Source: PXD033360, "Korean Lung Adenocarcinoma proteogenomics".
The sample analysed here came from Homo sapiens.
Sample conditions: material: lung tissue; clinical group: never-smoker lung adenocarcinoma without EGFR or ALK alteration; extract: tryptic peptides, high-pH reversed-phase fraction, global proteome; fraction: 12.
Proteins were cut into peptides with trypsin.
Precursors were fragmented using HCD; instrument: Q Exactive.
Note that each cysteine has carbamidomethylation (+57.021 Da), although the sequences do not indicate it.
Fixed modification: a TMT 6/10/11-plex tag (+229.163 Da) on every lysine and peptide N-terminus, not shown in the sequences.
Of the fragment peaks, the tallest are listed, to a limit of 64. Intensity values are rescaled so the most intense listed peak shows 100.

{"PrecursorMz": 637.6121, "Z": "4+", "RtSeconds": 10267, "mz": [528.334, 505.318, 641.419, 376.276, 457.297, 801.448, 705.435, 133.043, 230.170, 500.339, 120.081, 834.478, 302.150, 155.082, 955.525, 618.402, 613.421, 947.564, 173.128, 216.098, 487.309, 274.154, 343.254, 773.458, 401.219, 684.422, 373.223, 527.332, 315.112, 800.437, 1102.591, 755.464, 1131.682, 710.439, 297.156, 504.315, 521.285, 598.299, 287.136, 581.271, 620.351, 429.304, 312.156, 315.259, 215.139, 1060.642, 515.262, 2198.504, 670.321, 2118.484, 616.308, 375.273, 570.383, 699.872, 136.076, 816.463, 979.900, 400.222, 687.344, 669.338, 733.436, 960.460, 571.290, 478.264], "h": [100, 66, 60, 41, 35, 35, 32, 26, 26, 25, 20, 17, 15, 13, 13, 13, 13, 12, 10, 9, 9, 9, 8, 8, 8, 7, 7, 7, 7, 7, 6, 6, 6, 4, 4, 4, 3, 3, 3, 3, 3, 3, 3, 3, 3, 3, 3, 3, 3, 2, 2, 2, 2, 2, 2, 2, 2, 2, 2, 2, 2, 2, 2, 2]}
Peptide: LNAICPGFVNTAILESIEK
Match confidence: 99%
Mods: only the fixed ones
Formula: C109[13C]8H193N25[15N]2O33S
Monoisotopic mass: 2546.4184 Da
Share of listed intensity explained: 85%
Protein: 15-hydroxyprostaglandin dehydrogenase [NAD(+)] (HPGD, P15428)
Organism: Homo sapiens
Residues whose order the peaks leave open: P6-G7, V9-T11
Labelled peaks: 376.276 (y(1)), 505.318 (y(2)), 618.402 (y(3)), 705.435 (y(4)), 834.478 (y(5)), 947.564 (y(6)), 1060.642 (y(7)), 1131.682 (y(8)), 343.254 (b(1)), 457.297 (b(2)), 528.334 (b(3)), 641.419 (b(4)), 801.448 (b(5)), 955.525 (b(7)), 1102.591 (b(8)), 487.309 (y(2)-H2O), 816.463 (y(5)-H2O), 315.259 (a(1)), 429.304 (a(2)), 500.339 (a(3)), 613.421 (a(4)), 773.458 (a(5)), 155.082 (int. PG), 216.098 (int. NT), 287.136 (int. NTA), 302.150 (int. PGF), 315.112 (int. CPG), 400.222 (int. NTAI), 401.219 (int. PGFV), 515.262 (int. PGFVN), 616.308 (int. PGFVNT), 120.081 (imm(F)), 133.043 (imm(C(cam))), 230.170 (whole tag)